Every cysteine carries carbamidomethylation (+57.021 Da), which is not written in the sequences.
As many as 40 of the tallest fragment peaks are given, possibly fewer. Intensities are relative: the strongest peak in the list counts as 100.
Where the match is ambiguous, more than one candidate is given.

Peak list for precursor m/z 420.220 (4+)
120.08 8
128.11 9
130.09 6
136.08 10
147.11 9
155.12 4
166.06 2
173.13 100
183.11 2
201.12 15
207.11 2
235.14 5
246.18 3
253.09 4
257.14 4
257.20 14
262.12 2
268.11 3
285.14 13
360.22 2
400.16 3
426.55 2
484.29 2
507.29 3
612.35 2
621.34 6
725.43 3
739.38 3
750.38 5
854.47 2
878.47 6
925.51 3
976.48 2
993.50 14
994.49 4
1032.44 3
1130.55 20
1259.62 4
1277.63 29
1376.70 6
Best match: TVTVFHDKENFNVK
Reliability: almost certain, 99%
Modified residues: none; Formula: C76H116N20O23; Calculated monoisotopic mass: 1676.8522 Da; Share of listed intensity explained: 76%; Cleavages seen: 12 of 13; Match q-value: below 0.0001; From protein: Uncharacterized protein (SMACR_04973, A0A8S8ZAG3); Position in protein: 33-46; Organism: Sordaria macrospora; Precursor neutral mass: 1676.851 Da
Assignments: 173.13 -> a2 | 1277.63 -> y10 | 1130.55 -> y9 | 201.12 -> b2 | 993.50 -> y8 | 285.14 -> internal FH | 147.11 -> y1 | 878.47 -> y7 | 130.09 -> y1-NH3 | 1376.70 -> y11 | 621.34 -> y5 | 750.38 -> y6 | 253.09 -> internal HD | 257.14 -> internal FH-CO | 1259.62 -> y10-H2O | 400.16 -> internal FHD | 246.18 -> y2 | 507.29 -> y4 | 426.55 -> y10+++ | 360.22 -> y3 | 183.11 -> b2-H2O | 976.48 -> y8-NH3 | 262.12 -> internal NF
Probably mixed in: VYAAELQSHLK, 3+, precursor 420.23. Ions: 484.29 -> y4 | 612.35 -> y5 | 725.43 -> y6 | 854.47 -> y7 | 925.51 -> y8

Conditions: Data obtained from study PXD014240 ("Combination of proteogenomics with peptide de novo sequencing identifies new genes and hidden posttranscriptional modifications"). Sample from Sordaria macrospora. The sample: strain: R19027 (wild type); genotype: wild type; genome: PRJNA391581; material: mycelium; time: 7 days; medium: BMM liquid medium; method: trypsin digestion, pH 8. The enzyme used for digestion was trypsin.